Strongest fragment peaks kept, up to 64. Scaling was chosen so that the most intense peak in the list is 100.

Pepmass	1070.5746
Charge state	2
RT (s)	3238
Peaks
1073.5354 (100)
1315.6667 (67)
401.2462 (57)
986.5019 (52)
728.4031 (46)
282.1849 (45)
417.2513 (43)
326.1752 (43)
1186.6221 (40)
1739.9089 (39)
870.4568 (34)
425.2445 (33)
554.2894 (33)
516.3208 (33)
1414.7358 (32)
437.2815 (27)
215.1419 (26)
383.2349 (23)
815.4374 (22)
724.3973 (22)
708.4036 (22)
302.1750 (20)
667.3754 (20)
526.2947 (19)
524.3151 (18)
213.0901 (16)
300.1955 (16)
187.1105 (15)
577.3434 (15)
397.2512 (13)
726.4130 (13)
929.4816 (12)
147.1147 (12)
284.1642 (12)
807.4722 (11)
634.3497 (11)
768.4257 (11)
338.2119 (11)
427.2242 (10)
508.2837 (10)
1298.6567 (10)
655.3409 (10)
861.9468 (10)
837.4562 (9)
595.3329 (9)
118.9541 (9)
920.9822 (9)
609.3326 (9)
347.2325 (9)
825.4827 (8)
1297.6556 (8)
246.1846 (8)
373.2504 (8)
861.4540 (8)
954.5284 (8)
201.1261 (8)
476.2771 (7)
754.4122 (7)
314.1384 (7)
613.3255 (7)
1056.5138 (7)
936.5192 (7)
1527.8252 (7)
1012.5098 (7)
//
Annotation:
y1: 147.1147
b2: 187.1105
int(SI): 201.1261
int(PD): 213.0901
int(IT): 215.1419
y2: 246.1846
b3-H2O: 282.1849
int(SIT-H2O): 284.1642
b3: 300.1955
int(SIT): 302.1750
int(TPD): 314.1384
int(PDL): 326.1752
a4: 373.2504
b4-H2O: 383.2349
b4: 401.2462
y4: 417.2513
int(PDLV): 425.2445
int(ITPD): 427.2242
y5: 516.3208
int(PDLVE): 554.2894
b6: 613.3255
int(PDLVEI): 667.3754
b7-H2O: 708.4036
b7: 726.4130
y7: 728.4031
b8-H2O: 807.4722
y8: 815.4374
b8: 825.4827
y17-H2O²⁺: 861.4540
y17-NH3²⁺: 861.9468
y17²⁺: 870.4568
y18²⁺: 920.9822
y9: 929.4816
b9-H2O: 936.5192
b9: 954.5284
y10: 986.5019
y11-NH3: 1056.5138
y11: 1073.5354
y12: 1186.6221
y13-H2O: 1297.6556
y13-H2O iso1: 1298.6567
y13: 1315.6667
y14: 1414.7358
y15: 1527.8252
y17: 1739.9089
Assignment: VSITPDLVEISGNSPDVGNVK (99%)
Modifications: none
Molecular formula: C92H154N24O34
Monoisotopic mass: 2139.1059 Da
Neutral mass: 2139.135 Da

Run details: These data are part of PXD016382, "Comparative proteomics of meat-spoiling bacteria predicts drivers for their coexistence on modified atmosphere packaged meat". Recorded for this sample: material: bacterial cells; medium: meat simulation medium; time: exponential growth phase. Protease used: trypsin. Note that the data were acquired on Q Exactive HF-X with HCD fragmentation.